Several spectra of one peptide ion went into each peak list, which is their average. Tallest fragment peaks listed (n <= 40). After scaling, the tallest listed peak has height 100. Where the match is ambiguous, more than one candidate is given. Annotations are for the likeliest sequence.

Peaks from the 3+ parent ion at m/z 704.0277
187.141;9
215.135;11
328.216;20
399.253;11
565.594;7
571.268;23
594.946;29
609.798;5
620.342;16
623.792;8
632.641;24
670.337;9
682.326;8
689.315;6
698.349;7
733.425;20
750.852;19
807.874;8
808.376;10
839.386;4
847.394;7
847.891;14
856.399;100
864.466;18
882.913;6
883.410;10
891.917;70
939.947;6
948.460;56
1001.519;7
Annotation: 187.14 -> a(2), 215.14 -> b(2), 328.22 -> b(3), 399.25 -> b(4), 594.95 -> y(15)^3, 620.34 -> y(5), 623.79 -> b(11)^2, 632.64 -> y(16)^3, 670.34 -> y(17)^3, 682.33 -> y(11)^2, 689.32 -> b(12)^2, 698.35 -> p-17^3, 733.43 -> y(6), 750.85 -> y(12)^2, 807.87 -> y(13)^2, 808.38 -> y(13)^2 M+1, 847.39 -> y(14)-18^2, 847.89 -> y(14)-17^2, 856.40 -> y(14)^2, 864.47 -> y(7), 882.91 -> y(15)-18^2, 883.41 -> y(15)-17^2, 891.92 -> y(15)^2, 939.95 -> y(16)-17^2, 948.46 -> y(16)^2, 1001.52 -> y(8)
Assignment: TLIAPNHTC[Carbamidomethyl]THMLNFALR
Confidence: 0.99
Calculated mass: 2109.0612 Da
Residues whose order the peaks leave open: T8-T10, N14-R18

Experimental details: The sample is from Zea mays. How were the ions fragmented? By CID.